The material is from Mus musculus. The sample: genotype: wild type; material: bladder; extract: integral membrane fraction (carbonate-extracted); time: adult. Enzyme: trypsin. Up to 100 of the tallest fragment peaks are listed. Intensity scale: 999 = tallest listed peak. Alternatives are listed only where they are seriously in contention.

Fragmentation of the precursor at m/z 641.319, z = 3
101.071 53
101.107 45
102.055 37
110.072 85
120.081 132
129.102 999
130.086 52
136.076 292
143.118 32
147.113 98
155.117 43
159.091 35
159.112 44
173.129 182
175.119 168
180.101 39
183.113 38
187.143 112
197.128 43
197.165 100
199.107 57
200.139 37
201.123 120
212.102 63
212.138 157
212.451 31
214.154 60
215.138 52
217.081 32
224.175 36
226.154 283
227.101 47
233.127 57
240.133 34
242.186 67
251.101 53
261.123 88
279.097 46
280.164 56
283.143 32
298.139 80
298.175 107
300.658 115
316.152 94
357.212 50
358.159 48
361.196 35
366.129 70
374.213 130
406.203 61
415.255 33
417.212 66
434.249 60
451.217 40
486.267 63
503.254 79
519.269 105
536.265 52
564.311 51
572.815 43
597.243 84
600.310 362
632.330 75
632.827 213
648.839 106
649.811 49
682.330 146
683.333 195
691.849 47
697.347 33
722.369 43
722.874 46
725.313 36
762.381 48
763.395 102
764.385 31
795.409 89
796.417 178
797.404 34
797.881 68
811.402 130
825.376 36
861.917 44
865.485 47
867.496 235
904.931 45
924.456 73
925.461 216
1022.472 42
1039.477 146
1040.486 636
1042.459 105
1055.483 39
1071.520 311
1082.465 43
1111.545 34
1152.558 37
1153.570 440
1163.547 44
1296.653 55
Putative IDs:
* LSDYFPKPYPNPE[+57.0215]AAR	30%
Observed mass: 1920.935 Da
Assigned peaks: y1 (175.119), y4 (503.254), y5 (600.310), y5 2+ (300.658), y7 (811.402), y7 2+ (406.203), y9 (1071.520), y9 2+ (536.265), y11 (1296.653), y11 2+ (648.839), y12 2+ (722.369), y15 2+ (904.931), b2 (201.123), b3 (316.152), b9 (1111.545), b2-H2O (183.113), b3-H2O (298.139), b7-H2O 2+ (417.212), a2 (173.129), int(SDY) (366.129), int(PKPY) (486.267), immonium K (101.107), immonium F (120.081), immonium Y (136.076), y12 2+ isotope (722.874)